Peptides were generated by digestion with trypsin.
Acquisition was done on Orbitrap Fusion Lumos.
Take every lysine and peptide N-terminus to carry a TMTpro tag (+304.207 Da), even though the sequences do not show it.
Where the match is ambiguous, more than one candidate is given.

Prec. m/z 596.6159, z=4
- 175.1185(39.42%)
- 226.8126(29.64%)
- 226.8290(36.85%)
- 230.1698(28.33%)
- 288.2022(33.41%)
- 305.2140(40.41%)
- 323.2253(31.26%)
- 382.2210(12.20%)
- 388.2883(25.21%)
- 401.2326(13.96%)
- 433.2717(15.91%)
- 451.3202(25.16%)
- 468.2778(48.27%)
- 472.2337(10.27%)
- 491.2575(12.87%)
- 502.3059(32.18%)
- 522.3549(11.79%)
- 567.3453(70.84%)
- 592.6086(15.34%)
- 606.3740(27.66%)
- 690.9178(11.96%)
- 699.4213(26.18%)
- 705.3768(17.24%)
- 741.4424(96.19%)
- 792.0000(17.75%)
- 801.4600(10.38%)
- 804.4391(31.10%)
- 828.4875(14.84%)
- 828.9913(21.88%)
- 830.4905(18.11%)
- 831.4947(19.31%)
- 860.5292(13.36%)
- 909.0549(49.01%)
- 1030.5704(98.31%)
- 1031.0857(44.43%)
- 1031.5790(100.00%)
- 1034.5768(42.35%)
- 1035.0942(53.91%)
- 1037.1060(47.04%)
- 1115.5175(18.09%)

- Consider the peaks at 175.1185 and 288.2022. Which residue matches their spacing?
  Spacing 113.0837 -> leucine or isoleucine (L/I), residue mass 113.0841.

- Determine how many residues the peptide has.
  12 amino acid residues.

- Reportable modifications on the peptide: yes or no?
  No, none.

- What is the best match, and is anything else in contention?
  YVPHFKPGKELR, 99%

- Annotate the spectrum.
  y1 +R: 175.12
y2 +L: 288.20
y8²⁺: 792.00
y9²⁺ +H: 860.53
y10²⁺ +P: 909.05
y10³⁺: 606.37
b1 +Y: 468.28
b2 +V: 567.35
b4 +PH: 801.46
b4²⁺: 401.23
b6²⁺ +FK: 690.92
b10³⁺: 699.42
whole tag: 305.21

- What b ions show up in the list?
  b1, b2, b4, b6 and b10.

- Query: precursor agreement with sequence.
  Taking 596.6162 as the calculated m/z, the error equals -0.5 ppm.

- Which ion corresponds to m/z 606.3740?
  Peak m/z 606.3740 -> y10³⁺: the last 10 residues (PHFKPGKELR), charge 3+.

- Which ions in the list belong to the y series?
  y1, y2, y8, y9 and y10.